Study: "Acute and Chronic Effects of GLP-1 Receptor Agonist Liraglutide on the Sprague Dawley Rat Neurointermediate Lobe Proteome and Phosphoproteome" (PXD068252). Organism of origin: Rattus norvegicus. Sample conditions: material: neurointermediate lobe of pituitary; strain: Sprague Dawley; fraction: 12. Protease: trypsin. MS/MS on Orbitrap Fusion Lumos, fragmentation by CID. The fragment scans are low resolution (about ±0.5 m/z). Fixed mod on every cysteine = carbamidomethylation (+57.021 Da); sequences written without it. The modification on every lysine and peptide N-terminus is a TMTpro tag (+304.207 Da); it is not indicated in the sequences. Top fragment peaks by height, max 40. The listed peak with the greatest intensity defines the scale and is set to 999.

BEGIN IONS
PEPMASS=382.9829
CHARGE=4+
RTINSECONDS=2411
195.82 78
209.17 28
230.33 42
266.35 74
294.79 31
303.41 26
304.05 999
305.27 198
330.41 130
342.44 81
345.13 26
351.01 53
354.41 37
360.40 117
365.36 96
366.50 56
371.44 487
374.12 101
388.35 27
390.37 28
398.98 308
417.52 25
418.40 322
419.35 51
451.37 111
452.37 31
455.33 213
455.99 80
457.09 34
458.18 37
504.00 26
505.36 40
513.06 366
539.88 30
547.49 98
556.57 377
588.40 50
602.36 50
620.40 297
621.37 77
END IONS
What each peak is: 451.37 (y1), 588.40 (y2), 330.41 (y3(2+)), 398.98 (y4(2+)), 455.33 (y5(2+)), 304.05 (y5(3+)), 513.06 (y6(2+)), 342.44 (y6(3+)), 556.57 (y7(2+)), 371.44 (y7(3+)), 418.40 (b1), 505.36 (b2), 620.40 (b3), 539.88 (b7(2+)), 360.40 (b7(3+)), 547.49 (y7-H2O(2+)), 602.36 (b3-H2O), 419.35 (b1 iso1), 452.37 (y1 iso1), 621.37 (b3 iso1)
Call: LSDLHAHK
Est. probability: 99%
Next best: none
Mass error: +0.4 ppm | Intensity explained: 79% | Cleavages seen: 7 of 7 | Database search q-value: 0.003 | Specificity: one end was not made by the enzyme